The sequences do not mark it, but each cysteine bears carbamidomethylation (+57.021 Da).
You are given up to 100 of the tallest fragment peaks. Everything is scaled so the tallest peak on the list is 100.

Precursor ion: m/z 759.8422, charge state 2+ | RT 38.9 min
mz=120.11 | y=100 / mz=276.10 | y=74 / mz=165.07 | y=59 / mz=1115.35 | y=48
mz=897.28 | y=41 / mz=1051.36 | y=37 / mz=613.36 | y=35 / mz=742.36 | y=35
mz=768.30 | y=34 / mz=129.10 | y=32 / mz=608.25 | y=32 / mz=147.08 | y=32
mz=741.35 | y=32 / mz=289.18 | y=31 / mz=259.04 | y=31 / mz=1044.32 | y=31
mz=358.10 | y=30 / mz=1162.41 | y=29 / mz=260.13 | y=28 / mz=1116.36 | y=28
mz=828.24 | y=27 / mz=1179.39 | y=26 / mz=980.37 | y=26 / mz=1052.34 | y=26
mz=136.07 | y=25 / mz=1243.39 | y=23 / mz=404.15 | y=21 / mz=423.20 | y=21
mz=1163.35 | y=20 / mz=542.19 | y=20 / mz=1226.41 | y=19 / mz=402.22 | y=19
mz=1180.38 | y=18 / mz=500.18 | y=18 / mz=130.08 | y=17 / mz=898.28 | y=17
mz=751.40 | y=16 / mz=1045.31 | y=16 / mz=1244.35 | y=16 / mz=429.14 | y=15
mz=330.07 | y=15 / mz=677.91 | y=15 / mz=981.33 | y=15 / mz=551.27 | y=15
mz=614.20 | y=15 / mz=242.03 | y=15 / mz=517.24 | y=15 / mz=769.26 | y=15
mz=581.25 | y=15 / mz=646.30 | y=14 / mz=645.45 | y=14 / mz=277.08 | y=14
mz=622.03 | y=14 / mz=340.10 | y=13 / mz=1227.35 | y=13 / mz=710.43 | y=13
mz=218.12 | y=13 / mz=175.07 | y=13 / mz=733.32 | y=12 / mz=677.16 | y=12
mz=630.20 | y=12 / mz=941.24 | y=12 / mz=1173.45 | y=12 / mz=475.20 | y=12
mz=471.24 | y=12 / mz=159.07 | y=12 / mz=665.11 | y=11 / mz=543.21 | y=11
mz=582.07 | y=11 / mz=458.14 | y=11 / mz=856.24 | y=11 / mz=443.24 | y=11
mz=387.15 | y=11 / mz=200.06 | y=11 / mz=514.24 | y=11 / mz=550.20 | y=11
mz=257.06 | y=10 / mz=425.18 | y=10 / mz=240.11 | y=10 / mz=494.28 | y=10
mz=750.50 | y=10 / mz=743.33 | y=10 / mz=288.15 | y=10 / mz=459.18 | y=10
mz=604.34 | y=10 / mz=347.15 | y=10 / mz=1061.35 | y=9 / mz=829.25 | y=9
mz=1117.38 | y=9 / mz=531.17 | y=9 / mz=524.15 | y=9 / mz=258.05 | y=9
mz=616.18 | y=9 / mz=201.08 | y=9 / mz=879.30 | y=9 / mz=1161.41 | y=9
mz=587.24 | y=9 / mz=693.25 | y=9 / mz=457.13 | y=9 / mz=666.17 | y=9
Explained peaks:
| m/z | ion |
|---|---|
| 147.08 | y_1+ |
| 260.13 | y_2+ |
| 423.20 | y_3+ |
| 494.28 | y_4+ |
| 551.27 | y_5+ |
| 608.25 | y_6+ |
| 768.30 | y_7+ |
| 897.28 | y_8+ |
| 1044.32 | y_9+ |
| 1115.35 | y_10+ |
| 1243.39 | y_11+ |
| 276.10 | b_2+ |
| 404.15 | b_3+ |
| 475.20 | b_4+ |
| 129.10 | y_1-H2O+ |
| 879.30 | y_8-H2O+ |
| 1226.41 | y_11-NH3+ |
| 259.04 | b_2-NH3+ |
| 387.15 | b_3-NH3+ |
| 457.13 | b_4-H2O+ |
| 458.14 | b_4-NH3+ |
| 733.32 | b_6-H2O+ |
| 136.07 | Imm-Y |
| 769.26 | y_7+ isotope |
| 898.28 | y_8+ isotope |
| 1045.31 | y_9+ isotope |
| 1116.36 | y_10+ isotope |
| 1227.35 | y_11-NH3+ isotope |
| 1244.35 | y_11+ isotope |
Putative IDs:
1. FQQAM[Oxidation]ECGGAYLK (confidence 99%)
Formula: C65H99N17O21S2
Monoisotopic mass: 1517.6643 Da
Mass error: +3.7 ppm
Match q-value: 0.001
Protein match: Calnexin (A0A913YSJ0)
Species: Exaiptasia diaphana
Observed mass: 1517.670 Da

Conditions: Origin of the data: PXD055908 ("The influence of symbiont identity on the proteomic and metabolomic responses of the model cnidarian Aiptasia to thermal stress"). The sample was sourced from Exaiptasia diaphana. Digested with trypsin. Tandem mass spectra were obtained on Orbitrap Fusion Lumos by means of HCD fragmentation. MS2 resolution: low (0.5 m/z tolerance).